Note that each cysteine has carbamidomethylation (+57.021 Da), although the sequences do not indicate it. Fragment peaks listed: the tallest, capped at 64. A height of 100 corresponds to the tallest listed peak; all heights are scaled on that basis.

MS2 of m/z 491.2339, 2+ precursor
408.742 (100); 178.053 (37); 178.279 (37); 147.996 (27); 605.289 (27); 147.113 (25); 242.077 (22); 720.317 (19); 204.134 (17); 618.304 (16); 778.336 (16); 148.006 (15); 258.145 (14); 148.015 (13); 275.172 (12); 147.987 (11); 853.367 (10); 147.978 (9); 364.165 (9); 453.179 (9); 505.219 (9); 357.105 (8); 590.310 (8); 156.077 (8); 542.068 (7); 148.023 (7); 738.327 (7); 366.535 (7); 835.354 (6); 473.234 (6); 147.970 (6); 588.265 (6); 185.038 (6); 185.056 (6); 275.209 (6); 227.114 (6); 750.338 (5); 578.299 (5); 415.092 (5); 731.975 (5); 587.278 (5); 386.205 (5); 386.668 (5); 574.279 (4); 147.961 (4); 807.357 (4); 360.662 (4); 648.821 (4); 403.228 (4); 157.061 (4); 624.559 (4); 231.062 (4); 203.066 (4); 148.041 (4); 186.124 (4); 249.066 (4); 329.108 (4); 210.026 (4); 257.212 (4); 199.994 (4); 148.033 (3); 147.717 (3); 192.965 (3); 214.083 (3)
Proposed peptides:
1) SRCTICGK (confidence 0.99)
Modifications: only the fixed ones
Formula: C37H68N14O13S2
Calculated monoisotopic mass: 980.4532 Da
Precursor error: +0.1 ppm
Bond coverage: 6 of 7
Explained peaks: 147.113: y(1)+ | 186.124: y(2)-H2O+ | 204.134: y(2)+ | 227.114: b(2)-NH3+ | 360.662: y(6)-H2O++ | 364.165: y(3)+ | 505.219: b(4)+ | 578.299: y(5)+ | 590.310: a(5)+ | 618.304: b(5)+ | 720.317: y(6)-H2O+ | 738.327: y(6)+ | 750.338: a(6)+ | 778.336: b(6)+ | 807.357: a(7)+ | 835.354: b(7)+

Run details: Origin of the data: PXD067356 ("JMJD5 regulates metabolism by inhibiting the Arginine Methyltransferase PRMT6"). Organisms in this study: Homo sapiens and Mus musculus. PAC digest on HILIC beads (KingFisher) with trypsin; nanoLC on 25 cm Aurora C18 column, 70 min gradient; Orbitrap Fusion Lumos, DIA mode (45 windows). Sample details: genotype: JMJD5 wild type. Digestion was done with trypsin. Note that the data were acquired on Orbitrap Fusion Lumos with HCD fragmentation.